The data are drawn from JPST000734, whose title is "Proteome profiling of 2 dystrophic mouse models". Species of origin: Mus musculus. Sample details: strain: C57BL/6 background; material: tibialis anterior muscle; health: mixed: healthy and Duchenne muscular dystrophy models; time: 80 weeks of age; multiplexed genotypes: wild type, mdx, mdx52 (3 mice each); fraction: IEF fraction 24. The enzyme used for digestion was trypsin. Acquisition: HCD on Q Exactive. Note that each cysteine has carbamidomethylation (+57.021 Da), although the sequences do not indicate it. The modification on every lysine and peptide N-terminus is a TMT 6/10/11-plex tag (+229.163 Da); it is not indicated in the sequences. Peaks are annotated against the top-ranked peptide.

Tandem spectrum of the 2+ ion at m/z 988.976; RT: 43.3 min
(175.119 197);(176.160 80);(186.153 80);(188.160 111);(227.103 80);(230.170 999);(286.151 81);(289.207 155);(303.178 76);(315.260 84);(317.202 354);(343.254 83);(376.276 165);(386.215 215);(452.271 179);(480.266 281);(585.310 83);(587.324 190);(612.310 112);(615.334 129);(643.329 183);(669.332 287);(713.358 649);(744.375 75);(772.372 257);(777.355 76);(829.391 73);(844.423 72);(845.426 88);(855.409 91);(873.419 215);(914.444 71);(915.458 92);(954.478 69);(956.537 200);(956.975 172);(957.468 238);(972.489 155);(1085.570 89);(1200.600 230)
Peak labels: y1 +R (175.119) | y2 +Q (303.178) | y6 (777.355) | b1 +S (317.202) | b2 +Y (480.266) | b3 +Y (643.329) | b4 +E (772.372) | b5 +T (873.419) | b6 +V (972.489) | b7 +L (1085.570) | b8 +D (1200.600) | y2-NH3 (286.151) | y3-CH4SO (386.215) | y5-CH4SO (612.310) | y6-CH4SO (713.358) | b5-H2O (855.409) | b6-H2O (954.478) | a1 (289.207) | a2 (452.271) | a3 (615.334) | a4 (744.375) | a5 (845.426) | precursor-CH4SO++ (956.975) | cleaved tag (230.170)
Hits:
  SYYETVLDTPEM[+15.9949]QR 85%
  SYYETVLDTP[+15.9949]EMQR 15%
The doubt is over which residue is modified.
Chemical formula: C83[13C]4H134N19[15N]O30S
Calculated mass: 1975.9400 Da
Share of listed intensity explained: 72%
Cleavages seen: 10 of 13
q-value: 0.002
Peptide ends: one end was not made by the enzyme
Stretches of unproven order: T9-M12